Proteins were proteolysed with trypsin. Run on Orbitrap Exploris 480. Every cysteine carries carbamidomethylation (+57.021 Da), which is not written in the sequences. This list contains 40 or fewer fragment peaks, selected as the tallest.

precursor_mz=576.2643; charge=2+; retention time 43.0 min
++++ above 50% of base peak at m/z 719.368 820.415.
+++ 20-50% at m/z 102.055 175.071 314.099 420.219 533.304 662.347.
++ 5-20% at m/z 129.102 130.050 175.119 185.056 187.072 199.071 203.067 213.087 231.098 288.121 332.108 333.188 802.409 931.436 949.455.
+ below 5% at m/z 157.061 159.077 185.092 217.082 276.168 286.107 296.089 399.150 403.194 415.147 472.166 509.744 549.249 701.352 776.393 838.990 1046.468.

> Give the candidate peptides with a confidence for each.
DSETGELSGTR [secure, 99%]

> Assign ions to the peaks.
102.055	Imm-E
159.077	TG internal
175.071	a2
175.119	y1
185.056	b2-H2O
187.072	GE internal
199.071	SE-H2O internal
203.067	b2
213.087	ET-H2O internal
217.082	SE internal
231.098	ET internal
276.168	y2
288.121	ETG internal
314.099	b3-H2O
332.108	b3
333.188	y3
403.194	y4-NH3
415.147	b4-H2O
420.219	y4
472.166	b5-H2O
509.744	y10-H2O++
533.304	y5
662.347	y6
701.352	y7-H2O
719.368	y7
802.409	y8-H2O
820.415	y8
949.455	y9

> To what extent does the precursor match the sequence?
With a calculated m/z of 576.2624, the error comes to +3.3 ppm.

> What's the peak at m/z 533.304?
That's y5 at m/z 533.304, in other words the last 5 residues (LSGTR), charge 1+.

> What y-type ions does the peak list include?
y1, y2, y3, y4, y5, y6, y7, y8 and y9.